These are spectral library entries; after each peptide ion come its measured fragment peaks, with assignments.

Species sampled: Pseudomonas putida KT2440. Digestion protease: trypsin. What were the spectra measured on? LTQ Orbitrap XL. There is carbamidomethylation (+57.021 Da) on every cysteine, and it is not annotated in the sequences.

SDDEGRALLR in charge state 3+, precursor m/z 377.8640
86.10	73	imm L/I
104.05	15	?
115.05	3	?
129.10	3	?
131.08	9	?
157.06	36	?
175.07	22	a2+
175.12	31	y1+
203.07	12	b2+
215.14	9	?
258.17	16	?
288.20	10	y2+
328.20	3	?
343.23	30	y6++
401.29	7	y3+
407.75	43	y7++
465.26	100	y8++
513.77	3	y9-H2O++
515.33	3	?
522.78	51	y9++
624.31	17	?
643.37	11	?
Certainty: confident

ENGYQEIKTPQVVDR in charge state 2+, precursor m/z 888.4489
175.12	52	y1+
301.11	10	b3+
647.85	12	?
703.26	6	b6-H2O+
713.39	82	y6+
766.89	12	?
814.44	69	y7+
815.42	5	?
879.44	100	prec-H2O++
942.53	86	y8+
1055.62	34	y9+
1063.50	11	b9+
1150.58	5	?
1184.67	33	y10+
1312.71	13	y11+
Certainty: confident